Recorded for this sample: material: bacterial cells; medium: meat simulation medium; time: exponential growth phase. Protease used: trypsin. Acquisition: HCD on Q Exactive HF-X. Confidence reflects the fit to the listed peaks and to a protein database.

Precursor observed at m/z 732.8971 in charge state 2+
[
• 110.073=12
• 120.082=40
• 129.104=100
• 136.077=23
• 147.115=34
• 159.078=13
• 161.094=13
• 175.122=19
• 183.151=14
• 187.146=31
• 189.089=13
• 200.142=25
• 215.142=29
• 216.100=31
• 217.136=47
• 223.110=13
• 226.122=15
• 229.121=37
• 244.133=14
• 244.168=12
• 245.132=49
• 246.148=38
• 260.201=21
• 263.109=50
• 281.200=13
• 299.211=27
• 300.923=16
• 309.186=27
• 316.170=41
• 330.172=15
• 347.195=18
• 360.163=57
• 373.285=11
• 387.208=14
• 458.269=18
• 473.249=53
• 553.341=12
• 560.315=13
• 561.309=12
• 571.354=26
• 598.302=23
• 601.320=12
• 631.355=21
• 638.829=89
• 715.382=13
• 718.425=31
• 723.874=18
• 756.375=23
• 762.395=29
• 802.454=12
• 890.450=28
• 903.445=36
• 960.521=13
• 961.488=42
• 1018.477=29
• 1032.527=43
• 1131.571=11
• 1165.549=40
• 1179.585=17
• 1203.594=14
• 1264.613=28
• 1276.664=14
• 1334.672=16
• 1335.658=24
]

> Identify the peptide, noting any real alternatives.
ITDKLFNQGTTNL
Estimated confidence: 0.99

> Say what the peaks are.
- 120.082: imm F
- 187.146: a2
- 215.142: b2
- 229.121: y2-NH3
- 246.148: y2
- 330.172: b3
- 347.195: y3
- 458.269: b4
- 553.341: b5-H2O
- 571.354: b5
- 601.320: b11-H2O^2+
- 718.425: b6
- 960.521: b8
- 1334.672: y12-NH3

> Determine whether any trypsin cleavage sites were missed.
After K4; 1 in total.

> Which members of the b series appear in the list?
b2, b3, b4, b5, b6 and b8.